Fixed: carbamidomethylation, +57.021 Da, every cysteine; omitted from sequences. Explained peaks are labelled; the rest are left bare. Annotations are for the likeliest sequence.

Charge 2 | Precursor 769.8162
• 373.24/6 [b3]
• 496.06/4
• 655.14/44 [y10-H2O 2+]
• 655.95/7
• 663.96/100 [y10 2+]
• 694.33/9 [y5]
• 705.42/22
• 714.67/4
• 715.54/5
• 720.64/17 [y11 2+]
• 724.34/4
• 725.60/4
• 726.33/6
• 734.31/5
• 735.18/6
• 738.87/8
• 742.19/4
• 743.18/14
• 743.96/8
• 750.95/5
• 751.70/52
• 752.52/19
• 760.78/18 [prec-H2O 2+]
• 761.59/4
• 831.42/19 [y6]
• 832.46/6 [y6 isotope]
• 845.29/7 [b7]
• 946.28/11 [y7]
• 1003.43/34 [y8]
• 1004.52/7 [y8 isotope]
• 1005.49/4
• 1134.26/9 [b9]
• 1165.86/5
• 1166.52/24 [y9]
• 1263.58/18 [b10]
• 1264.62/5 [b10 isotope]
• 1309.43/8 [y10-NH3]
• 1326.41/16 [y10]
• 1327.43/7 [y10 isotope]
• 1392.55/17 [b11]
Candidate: VICYGDHCEEEK [0.99]
Mods: only the fixed ones
Molecular formula: C63H95N17O24S2
Bonds covered: 10 of 11
Observed mass: 1537.618 Da
Order not fixed by the main ion series: C8-E9

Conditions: This one is from Verticillium longisporum. Sample conditions: strain: Vl43; material: culture supernatant (exoproteome); medium: simulated xylem medium; time: 4 days in test medium after 4 days pre-culture. The proteins had been digested by trypsin. Data were collected with CID fragmentation on LTQ Orbitrap Velos. Fragment m/z values are accurate only to about 0.5.